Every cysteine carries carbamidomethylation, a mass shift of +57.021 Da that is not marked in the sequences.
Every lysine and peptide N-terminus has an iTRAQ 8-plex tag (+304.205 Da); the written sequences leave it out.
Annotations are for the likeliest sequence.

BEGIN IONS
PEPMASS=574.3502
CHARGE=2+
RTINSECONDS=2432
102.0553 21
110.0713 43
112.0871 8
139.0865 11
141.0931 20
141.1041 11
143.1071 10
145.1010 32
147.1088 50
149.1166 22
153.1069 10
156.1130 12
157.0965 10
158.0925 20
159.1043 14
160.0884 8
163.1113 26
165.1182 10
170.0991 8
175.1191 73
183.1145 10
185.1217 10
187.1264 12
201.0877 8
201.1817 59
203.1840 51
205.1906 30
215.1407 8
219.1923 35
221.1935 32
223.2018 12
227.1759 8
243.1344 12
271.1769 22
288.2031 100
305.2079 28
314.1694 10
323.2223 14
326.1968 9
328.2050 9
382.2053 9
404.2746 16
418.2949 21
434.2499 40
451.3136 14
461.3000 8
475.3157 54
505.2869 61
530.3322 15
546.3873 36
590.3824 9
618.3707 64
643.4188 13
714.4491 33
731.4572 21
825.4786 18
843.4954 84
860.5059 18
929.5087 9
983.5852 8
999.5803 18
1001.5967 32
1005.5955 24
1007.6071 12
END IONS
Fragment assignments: 175.12 y1, 288.20 y2, 530.33 y4, 643.42 y5, 714.45 y6, 434.25 b1, 505.29 b2, 618.37 b3, 731.46 b4, 860.51 b5, 158.09 y1-17, 271.18 y2-17, 590.38 a3, 102.06 immonium E, 112.09 immonium R-17
Potential peptides:
1. EAIIELR: 40%
2. EAILELR: 40%
3. EALLELR: 15%
Leucine and isoleucine cannot be told apart here.
Neutral mass: 1146.686 Da

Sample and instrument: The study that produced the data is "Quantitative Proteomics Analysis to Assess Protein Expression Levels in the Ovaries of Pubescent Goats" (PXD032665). The sample analysed here came from Capra hircus. The sample: strain: Anhui white goat; material: ovary; itraq mix: prepubertal and pubertal ovaries. Digestion protease: trypsin. The instrument was Q Exactive HF.